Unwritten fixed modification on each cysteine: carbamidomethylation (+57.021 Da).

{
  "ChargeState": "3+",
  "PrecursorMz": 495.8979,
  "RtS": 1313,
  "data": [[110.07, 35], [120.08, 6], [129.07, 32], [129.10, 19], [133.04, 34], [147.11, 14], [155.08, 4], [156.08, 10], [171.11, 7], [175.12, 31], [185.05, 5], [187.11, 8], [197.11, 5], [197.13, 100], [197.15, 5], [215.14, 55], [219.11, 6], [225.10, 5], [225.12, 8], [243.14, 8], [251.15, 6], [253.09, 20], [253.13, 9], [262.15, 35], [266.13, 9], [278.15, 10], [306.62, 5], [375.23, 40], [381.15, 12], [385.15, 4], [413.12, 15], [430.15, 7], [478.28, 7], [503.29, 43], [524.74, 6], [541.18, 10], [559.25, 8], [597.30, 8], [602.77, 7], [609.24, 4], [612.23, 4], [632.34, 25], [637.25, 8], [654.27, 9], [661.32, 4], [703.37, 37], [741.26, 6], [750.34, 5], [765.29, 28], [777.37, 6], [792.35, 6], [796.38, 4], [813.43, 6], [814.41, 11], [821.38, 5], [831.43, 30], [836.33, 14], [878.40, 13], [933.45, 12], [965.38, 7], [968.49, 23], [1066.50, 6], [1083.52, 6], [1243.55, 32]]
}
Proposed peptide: EICDHQAEQLSR - near certain, 99%
Modifications: only the fixed ones
Formula: C59H96N20O23S
Calculated monoisotopic mass: 1484.6678 Da
Precursor mass error: +2.7 ppm
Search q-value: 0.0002
Order not shown by the fragments: E1-I2
Fragment ions:
- 215.14: a2
- 503.29: y4
- 375.23: y3
- 703.37: y6
- 110.07: immonium H
- 262.15: y2
- 133.04: immonium C(cam)
- 1243.55: y10
- 175.12: y1
- 831.43: y7
- 765.29: b6-18
- 632.34: y5
- 968.49: y8
- 253.09: int DH
- 413.12: int CDH
- 836.33: b7-18
- 814.41: y7-17
- 541.18: int CDHQ
- 266.13: int HQ
- 243.14: y4-18^2+
- 637.25: b5-18
- 225.12: b2-18
- 965.38: b8-18
- 1066.50: y9-17
- 1083.52: y9
- 813.43: y7-18
- 225.10: int DH-28
- 385.15: b3-18

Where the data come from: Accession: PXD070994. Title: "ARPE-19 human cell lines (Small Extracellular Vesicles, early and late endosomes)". The biological material was derived from Homo sapiens. Sample conditions: strain: ARPE-19; material: late endosomes; genotype: wild type. The protease here was trypsin. Tandem mass spectra were obtained on Q Exactive HF.